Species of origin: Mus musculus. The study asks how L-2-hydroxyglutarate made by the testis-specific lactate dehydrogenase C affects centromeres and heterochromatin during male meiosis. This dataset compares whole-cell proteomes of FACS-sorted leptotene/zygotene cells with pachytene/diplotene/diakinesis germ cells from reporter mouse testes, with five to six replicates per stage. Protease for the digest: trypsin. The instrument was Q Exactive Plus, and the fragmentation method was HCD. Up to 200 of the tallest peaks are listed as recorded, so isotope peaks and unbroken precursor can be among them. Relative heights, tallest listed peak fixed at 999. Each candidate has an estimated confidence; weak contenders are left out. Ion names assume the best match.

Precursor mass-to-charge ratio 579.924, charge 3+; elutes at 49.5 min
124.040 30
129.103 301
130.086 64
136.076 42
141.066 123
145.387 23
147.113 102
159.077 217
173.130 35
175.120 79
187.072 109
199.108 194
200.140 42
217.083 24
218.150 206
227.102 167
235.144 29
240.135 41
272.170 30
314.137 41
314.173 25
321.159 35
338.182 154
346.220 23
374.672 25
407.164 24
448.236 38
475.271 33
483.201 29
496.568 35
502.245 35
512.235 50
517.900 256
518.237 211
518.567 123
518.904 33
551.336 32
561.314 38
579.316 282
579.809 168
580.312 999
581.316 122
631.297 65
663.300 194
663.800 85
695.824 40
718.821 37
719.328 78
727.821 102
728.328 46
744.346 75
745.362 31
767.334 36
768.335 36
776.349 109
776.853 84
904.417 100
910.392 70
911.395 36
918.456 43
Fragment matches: 129.10 y1-H2O, 517.90 y14^3, 159.08 a2, 518.24 y14^3 iso1, 218.15 y2, 663.30 y12^2, 518.57 y14^3 iso2, 187.07 b2, 776.35 y14^2, 727.82 y13^2, 147.11 y1, 663.80 y12^2 iso1, 776.85 y14^2 iso1, 744.35 y14-CH4SO^2, 910.39 y8, 631.30 y12-CH4SO^2, 130.09 y1-NH3, 728.33 y13^2 iso1, 200.14 y2-H2O, 314.14 PES internal, 695.82 y13-CH4SO^2, 448.24 y4, 718.82 y13-H2O^2, 767.33 y14-H2O^2, 911.40 y8 iso1, 518.90 y14^3 iso3
Best hit: GEPESEAKGEM(ox)ETEAK
Certainty: highly likely, 90%
Monoisotopic mass: 1736.7411 Da
Intensity explained: 46%
Cleavages seen: 7 of 15
From protein: Germ cell nuclear acidic protein (Gcna, A0A1D9BZF0)
Taxon: Mus musculus
Residues whose order the peaks leave open: G1-E2, S5-K8, G9-E12, T13-E14